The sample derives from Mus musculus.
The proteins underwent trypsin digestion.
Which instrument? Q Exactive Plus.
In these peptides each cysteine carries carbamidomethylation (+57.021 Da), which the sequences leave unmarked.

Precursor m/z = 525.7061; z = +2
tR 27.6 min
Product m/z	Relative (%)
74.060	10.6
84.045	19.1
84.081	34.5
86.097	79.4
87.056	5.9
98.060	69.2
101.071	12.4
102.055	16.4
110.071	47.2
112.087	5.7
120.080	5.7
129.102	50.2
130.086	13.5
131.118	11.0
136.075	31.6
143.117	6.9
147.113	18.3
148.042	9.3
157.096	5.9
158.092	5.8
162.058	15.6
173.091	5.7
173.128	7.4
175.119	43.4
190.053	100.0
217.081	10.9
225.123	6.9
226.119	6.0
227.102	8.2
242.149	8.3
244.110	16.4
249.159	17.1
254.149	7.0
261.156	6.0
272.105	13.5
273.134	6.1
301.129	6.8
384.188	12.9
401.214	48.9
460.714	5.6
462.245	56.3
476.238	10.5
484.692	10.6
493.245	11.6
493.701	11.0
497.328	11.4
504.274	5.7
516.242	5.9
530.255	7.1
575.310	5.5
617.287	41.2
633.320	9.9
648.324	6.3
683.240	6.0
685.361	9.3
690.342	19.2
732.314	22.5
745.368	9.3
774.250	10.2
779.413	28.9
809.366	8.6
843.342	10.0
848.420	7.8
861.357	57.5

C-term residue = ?
Arginine (R).

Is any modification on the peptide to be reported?
Yes. On the peptide: acetylation on the N-terminus and oxidation on M1.

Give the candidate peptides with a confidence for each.
  [+42.0106]-M[+15.9949]EDSEPER (confidence 0.99)

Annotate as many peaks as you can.
| m/z | ion |
|---|---|
| 84.05 | immonium E-H2O |
| 102.06 | immonium E |
| 112.09 | immonium R-NH3 |
| 158.09 | y1-NH3 |
| 162.06 | a1 |
| 175.12 | y1 |
| 190.05 | b1 |
| 384.19 | y3-NH3 |
| 401.21 | y3 |
| 530.26 | y4 |
| 617.29 | y5 |
| 732.31 | y6 |
| 843.34 | y7-H2O |
| 861.36 | y7 |

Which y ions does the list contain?
y1, y3, y4, y5, y6 and y7.

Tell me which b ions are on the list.
b1.